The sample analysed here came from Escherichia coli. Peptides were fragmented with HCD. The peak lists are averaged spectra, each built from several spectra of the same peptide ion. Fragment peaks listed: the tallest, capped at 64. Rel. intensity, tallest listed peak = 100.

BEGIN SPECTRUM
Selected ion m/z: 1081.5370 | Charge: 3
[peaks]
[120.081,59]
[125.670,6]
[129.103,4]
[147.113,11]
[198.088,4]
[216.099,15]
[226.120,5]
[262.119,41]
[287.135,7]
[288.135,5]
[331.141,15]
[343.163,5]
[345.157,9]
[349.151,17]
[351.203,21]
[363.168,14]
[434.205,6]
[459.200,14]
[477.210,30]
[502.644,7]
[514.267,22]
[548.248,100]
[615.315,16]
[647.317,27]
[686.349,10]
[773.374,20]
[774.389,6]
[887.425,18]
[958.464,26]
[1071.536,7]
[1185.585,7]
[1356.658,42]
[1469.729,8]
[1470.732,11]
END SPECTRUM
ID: [+42.0106]-AFSQ[+0.9840]AVSGLNAAATNLDVIGNNIANSATYGFK, good
Modified residues: acetylation on the N-terminus and deamidation on Q4 | Molecular formula: C142H220N38O49 | Intensity explained: 56% | Stretches of unproven order: A1-V6, S7-V18, G20-N21, G30-F31
Labelled peaks:
m/z 120.08: Imm-F
m/z 129.10: y1-H2O
m/z 147.11: y1
m/z 198.09: internal-TN-H2O
m/z 216.10: internal-TN
m/z 287.14: internal-ATN
m/z 343.16: internal-NLD
m/z 351.20: y3
m/z 514.27: y4
m/z 615.32: y5
m/z 647.32: b6
m/z 686.35: y6
m/z 773.37: y7
m/z 774.39: y7 isotope
m/z 887.43: y8
m/z 958.46: y9
m/z 1071.54: y10
m/z 1185.59: y11
m/z 1356.66: y13
m/z 1469.73: y14
m/z 1470.73: y14 isotope